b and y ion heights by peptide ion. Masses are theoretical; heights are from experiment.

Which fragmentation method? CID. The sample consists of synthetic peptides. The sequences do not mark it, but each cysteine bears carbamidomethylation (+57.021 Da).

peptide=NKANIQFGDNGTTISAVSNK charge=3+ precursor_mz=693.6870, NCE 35
224.132 1 y4 2+
243.145 4 b2
261.156 4 y2
271.158 1 b5 2+
303.166 1 y6 2+
314.182 4 b3
335.188 4 b6 2+
348.188 44 y3
359.708 2 y7 2+
408.722 6 b7 2+
410.232 6 y8 2+
428.225 12 b4
437.233 1 b8 2+
447.256 26 y4
489.267 1 y10 2+
494.746 7 b9 2+
518.293 26 y5
541.309 30 b5
546.288 5 y11 2+
551.767 7 b10 2+
580.278 19 b11 2+
603.802 4 y12 2+
605.325 100 y6
630.802 24 b12 2+
632.312 12 y13 2+
669.368 33 b6
681.326 11 b13 2+
705.847 20 y14 2+
718.409 42 y7
737.868 44 b14 2+
769.876 28 y15 2+
781.384 17 b15 2+
816.436 21 b7
816.902 21 b16 2+
819.457 58 y8
826.418 10 y16 2+
866.437 46 b17 2+
873.458 4 b8
883.439 6 y17 2+
918.958 17 y18 2+
920.505 17 y9
966.974 4 b19 2+
977.526 13 y10
988.485 12 b9
1091.569 4 y11
1102.528 4 b10
1159.549 3 b11
1206.596 1 y12
1260.597 4 b12
1263.618 4 y13
1361.644 1 b13
1410.686 1 y14
1474.729 1 b14

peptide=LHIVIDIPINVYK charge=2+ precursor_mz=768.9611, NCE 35
251.150 42 b2
310.176 7 y2
346.211 5 b6 2+
364.234 73 b3
367.216 1 y6 2+
402.753 1 b7 2+
409.245 2 y3
451.279 1 b8 2+
463.303 34 b4
481.271 1 y8 2+
523.287 5 y4
564.842 1 b10 2+
576.387 40 b5
587.348 1 y10 2+
614.377 2 b11 2+
636.372 2 y5
643.890 1 y11 2+
691.414 35 b6
695.908 1 b12 2+
712.419 26 y12 2+
733.424 75 y6
804.498 50 b7
846.508 42 y7
901.551 1 b8
961.535 86 y8
1014.635 4 b9
1074.619 90 y9
1128.678 3 b10
1173.688 100 y10
1227.746 14 b11
1286.772 83 y11
1390.809 3 b12
1423.831 1 y12

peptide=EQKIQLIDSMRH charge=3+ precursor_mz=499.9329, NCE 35
156.077 17 y1
222.113 1 y3 2+
250.147 1 b4 2+
258.108 1 b2
265.629 15 y4 2+
312.178 6 y2
314.177 2 b5 2+
323.142 12 y5 2+
370.719 6 b6 2+
379.684 23 y6 2+
386.203 2 b3
427.261 8 b7 2+
436.226 13 y7 2+
443.218 10 y3
500.256 1 y8 2+
528.290 2 b9 2+
530.250 26 y4
556.798 8 y9 2+
620.845 23 y10 2+
627.346 5 b5
645.277 100 y5
671.861 25 b11 2+
740.430 4 b6
758.361 12 y6
853.514 1 b7
871.445 4 y7
968.541 1 b8

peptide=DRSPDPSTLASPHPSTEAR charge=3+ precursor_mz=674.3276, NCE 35
228.614 1 b4 2+
246.156 17 y2
272.135 4 b2
282.143 2 y5 2+
286.127 6 b5 2+
330.669 1 y6 2+
359.167 4 b3
375.199 5 y3
378.170 1 b7 2+
399.199 16 y7 2+
428.693 3 b8 2+
447.725 10 y8 2+
456.220 8 b4
476.246 15 y4
485.235 7 b9 2+
491.241 9 y9 2+
520.754 11 b10 2+
526.760 11 y10 2+
563.278 8 y5
564.270 8 b11 2+
571.247 59 b5
583.302 12 y11 2+
633.826 14 y12 2+
660.331 100 y6
668.300 15 b6
677.341 1 y13 2+
681.326 6 b13 2+
725.868 65 y14 2+
755.332 9 b7
773.368 10 b15 2+
783.381 9 y15 2+
797.390 12 y7
823.892 8 b16 2+
831.908 7 y16 2+
856.380 14 b8
894.443 45 y8
923.932 7 b18 2+
953.474 1 y18 2+
969.464 8 b9
981.475 22 y9
1040.501 15 b10
1052.512 10 y10
1127.533 20 b11
1165.596 1 y11
1224.585 4 b12
1361.644 3 b13

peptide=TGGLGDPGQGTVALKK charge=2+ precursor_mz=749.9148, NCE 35
216.098 1 b3
275.208 1 y2
329.182 3 b4
386.203 1 b5
388.292 2 y3
451.277 1 y9 2+
459.329 3 y4
499.803 9 y10 2+
501.230 29 b6
557.317 1 y11 2+
558.397 1 y5
585.828 2 y12 2+
598.283 1 b7
642.370 2 y13 2+
655.305 1 b8
659.445 1 y6
670.880 6 y14 2+
676.862 1 b15 2+
699.391 2 y15 2+
716.466 5 y7
783.363 2 b9
840.385 1 b10
844.525 1 y8
901.547 2 y9
941.432 1 b11
998.599 100 y10
1040.501 2 b12
1111.538 2 b13
1113.626 3 y11
1170.648 6 y12
1224.622 4 b14
1283.732 1 y13
1340.753 1 y14
1352.717 1 b15
1397.775 1 y15

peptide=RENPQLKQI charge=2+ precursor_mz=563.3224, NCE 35
249.127 1 b4 2+
260.160 13 y2
286.151 4 b2
313.156 2 b5 2+
315.203 1 y5 2+
388.255 12 y3
400.194 15 b3
420.751 1 y7 2+
433.746 3 b7 2+
485.272 1 y8 2+
497.775 94 b8 2+
501.340 6 y4
625.305 20 b5
629.398 1 y5
726.451 8 y6
738.389 48 b6
840.494 3 y7
866.484 100 b7
969.536 1 y8
994.543 1 b8